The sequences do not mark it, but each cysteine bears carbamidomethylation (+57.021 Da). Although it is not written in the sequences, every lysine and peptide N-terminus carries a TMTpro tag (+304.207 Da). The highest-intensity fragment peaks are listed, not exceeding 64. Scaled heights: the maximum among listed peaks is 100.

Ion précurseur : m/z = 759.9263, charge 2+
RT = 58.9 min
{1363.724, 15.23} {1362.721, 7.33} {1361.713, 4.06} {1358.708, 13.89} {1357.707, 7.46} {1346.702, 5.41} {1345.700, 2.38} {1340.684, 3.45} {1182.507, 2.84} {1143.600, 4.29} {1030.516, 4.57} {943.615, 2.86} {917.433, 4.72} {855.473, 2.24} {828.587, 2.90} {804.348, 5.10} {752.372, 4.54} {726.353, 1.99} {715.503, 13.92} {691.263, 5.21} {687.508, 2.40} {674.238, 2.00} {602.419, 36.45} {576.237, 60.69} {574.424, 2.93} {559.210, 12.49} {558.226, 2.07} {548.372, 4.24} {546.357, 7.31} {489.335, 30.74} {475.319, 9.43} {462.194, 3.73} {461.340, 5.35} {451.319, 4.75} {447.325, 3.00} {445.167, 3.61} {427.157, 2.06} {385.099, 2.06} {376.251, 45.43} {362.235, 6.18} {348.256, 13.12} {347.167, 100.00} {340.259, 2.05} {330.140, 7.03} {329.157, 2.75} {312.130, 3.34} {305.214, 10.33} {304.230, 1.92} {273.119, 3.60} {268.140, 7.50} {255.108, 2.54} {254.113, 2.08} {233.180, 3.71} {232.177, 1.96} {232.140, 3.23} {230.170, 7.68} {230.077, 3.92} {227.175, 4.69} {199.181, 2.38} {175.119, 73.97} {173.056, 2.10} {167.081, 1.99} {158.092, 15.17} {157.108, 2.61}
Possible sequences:
1) AILILDNDGDR (firm)
Mods: only the fixed ones; Precursor error: +0.4 ppm; Matched intensity: 77%; Taxon: Rattus norvegicus
Identified fragments:
347.167: y3+
175.119: y1+
576.237: y5+
376.251: b1+
602.419: b3+
489.335: b2+
158.092: y1-NH3+
715.503: b4+
348.256: a1+
559.210: y5-NH3+
305.214: tag ion
330.140: y3-NH3+
461.340: a2+
691.263: y6+
804.348: y7+
917.433: y8+
227.175: int(IL)
1030.516: y9+
1143.600: y10+
230.077: int(DN)
462.194: y4+
445.167: y4-NH3+
273.119: y2-NH3+
574.424: a3+
828.587: b5+
943.615: b6+
329.157: y3-H2O+
157.108: y1-H2O+
687.508: a4+
199.181: int(IL-CO)
173.056: int(DG)
558.226: y5-H2O+
340.259: int(ILI)
674.238: y6-NH3+

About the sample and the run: The sample originates from Rattus norvegicus. The sample: material: whole brain. The digest was prepared with trypsin. Instrument: Orbitrap Fusion (fragmentation by HCD).